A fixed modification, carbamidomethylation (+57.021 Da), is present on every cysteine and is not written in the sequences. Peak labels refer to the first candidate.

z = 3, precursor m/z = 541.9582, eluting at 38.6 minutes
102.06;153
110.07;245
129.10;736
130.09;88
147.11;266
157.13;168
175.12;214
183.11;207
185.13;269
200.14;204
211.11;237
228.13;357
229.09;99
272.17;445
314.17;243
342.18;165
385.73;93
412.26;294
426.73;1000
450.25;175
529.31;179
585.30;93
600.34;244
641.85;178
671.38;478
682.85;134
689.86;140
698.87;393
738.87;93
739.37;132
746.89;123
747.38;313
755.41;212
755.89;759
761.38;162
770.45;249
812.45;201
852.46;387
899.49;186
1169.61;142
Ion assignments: y1 +K = 147.11, y3 +HK = 412.26, y9 = 1169.61, y9++ = 585.30, y10++ +L = 641.85, y11++ +N = 698.87, y12++ +N = 755.89, b2 +IN = 228.13, b3 +N = 342.18, b12++ = 739.37, y1-H2O = 129.10, y1-NH3 = 130.09, y11-H2O++ = 689.86, y12-H2O++ = 746.89, b2-NH3 = 211.11, a2 = 200.14, E immonium = 102.06, H immonium = 110.07
Top candidate: INNLTEHFKDHKK
Probability: 99%
Mods: none; Monoisotopic mass: 1622.8529 Da; Precursor error: -0.1 ppm; Share of listed intensity explained: 45%; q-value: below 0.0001; Neutral mass: 1622.853 Da
Further peaks fit a co-eluting peptide: LAEVAAKEPR (2+, m/z 542.31): y1 = 175.12, b2 = 185.13, y2 = 272.17, b3 = 314.17, y4 = 529.31, y5 = 600.34, y6 = 671.38, y7 = 770.45, b8 = 812.45, y8 = 899.49

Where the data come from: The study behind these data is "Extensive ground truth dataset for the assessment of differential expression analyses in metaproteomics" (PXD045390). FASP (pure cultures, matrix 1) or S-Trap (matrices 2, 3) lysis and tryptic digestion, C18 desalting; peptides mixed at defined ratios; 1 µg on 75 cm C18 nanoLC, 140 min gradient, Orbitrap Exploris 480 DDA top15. Enzyme: trypsin. The instrument was Orbitrap Exploris 480, and the fragmentation method was HCD.